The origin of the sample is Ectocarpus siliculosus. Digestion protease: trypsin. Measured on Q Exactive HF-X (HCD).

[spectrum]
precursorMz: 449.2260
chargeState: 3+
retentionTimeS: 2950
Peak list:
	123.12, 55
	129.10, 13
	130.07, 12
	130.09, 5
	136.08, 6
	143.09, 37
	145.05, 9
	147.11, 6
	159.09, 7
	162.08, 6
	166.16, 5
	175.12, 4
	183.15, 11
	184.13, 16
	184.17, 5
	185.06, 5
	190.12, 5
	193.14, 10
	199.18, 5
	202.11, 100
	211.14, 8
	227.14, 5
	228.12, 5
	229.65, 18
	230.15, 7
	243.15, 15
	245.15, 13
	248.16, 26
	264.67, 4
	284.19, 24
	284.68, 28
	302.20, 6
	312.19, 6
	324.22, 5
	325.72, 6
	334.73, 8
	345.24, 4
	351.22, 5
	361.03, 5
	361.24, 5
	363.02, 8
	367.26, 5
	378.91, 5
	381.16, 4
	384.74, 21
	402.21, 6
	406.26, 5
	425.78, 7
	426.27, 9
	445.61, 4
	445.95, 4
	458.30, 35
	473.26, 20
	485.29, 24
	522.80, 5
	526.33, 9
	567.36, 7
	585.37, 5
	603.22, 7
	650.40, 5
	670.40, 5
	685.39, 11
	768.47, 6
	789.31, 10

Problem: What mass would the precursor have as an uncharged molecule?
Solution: 1344.656 Da [(m/z − 1.00728) × 3].

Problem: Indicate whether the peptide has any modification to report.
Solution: No, none to report.

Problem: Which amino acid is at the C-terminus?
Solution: K = lysine.

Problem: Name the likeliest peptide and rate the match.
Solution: DDDKEWVPITK - 99%

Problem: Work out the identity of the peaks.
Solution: 129.10 = y1-H2O; 130.09 = y1-NH3; 147.11 = y1; 159.09 = immonium W; 229.65 = y4++; 230.15 = y2-H2O; 248.16 = y2; 361.24 = y3; 458.30 = y4; 603.22 = b5; 789.31 = b6

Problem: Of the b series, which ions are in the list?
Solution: b5 and b6.

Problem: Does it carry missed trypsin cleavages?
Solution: Uncut after K4; total 1.